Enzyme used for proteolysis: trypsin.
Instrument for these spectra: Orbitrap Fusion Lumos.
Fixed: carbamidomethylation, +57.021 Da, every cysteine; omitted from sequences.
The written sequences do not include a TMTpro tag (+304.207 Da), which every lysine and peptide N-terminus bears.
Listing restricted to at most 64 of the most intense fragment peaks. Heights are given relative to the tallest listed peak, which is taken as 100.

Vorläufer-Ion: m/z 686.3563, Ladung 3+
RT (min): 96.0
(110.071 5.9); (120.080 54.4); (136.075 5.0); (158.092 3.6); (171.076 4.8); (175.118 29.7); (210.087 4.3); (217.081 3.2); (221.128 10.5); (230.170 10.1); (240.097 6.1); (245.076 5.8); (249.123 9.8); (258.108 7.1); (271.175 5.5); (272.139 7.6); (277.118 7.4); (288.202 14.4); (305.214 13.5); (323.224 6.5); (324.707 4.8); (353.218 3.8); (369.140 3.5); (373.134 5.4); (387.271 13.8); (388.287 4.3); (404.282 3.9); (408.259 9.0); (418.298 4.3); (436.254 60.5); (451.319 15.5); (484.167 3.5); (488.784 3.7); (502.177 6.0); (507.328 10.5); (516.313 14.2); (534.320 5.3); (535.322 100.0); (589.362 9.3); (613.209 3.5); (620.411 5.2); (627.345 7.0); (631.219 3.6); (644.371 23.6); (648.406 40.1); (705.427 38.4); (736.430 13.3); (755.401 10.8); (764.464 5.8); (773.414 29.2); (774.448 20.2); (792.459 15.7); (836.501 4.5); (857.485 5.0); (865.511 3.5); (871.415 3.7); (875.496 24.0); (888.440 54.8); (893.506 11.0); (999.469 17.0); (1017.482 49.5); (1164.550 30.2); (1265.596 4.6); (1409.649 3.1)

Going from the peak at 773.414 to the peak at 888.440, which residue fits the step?
Here the gap is 115.026, a match for aspartate (D) with its residue mass of 115.027.

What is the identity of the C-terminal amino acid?
Arginine, symbol R.

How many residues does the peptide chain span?
15 amino acid residues.

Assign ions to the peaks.
immonium F: 120.080
y1-NH3: 158.092
y1: 175.118
int(ED-CO): 217.081
int(TF-CO): 221.128
int(EQ-H2O): 240.097
int(ED): 245.076
int(TF): 249.123
int(EQ): 258.108
y2-NH3: 271.175
int(FE): 277.118
y2: 288.202
whole tag: 305.214
int(DEQ): 373.134
y3: 387.271
a1: 408.259
b1: 436.254
int(EDEQ): 502.177
a2: 507.328
y4: 516.313
b2: 535.322
a3: 620.411
y5-NH3: 627.345
y5: 644.371
b3: 648.406
b4: 705.427
y6-H2O: 755.401
a5: 764.464
y6: 773.414
b5-H2O: 774.448
b5: 792.459
a6: 865.511
y7-NH3: 871.415
b6-H2O: 875.496
y7: 888.440
b6: 893.506
y8-H2O: 999.469
y8: 1017.482
y9: 1164.550
y10: 1265.596
y12: 1409.649

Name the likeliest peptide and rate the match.
MVLGSTFEDEQEVIR
Match confidence: 0.99

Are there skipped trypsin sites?
Missed sites: 0.

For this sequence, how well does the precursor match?
Using the theoretical m/z of 686.3563, one obtains an error of 0.0 ppm.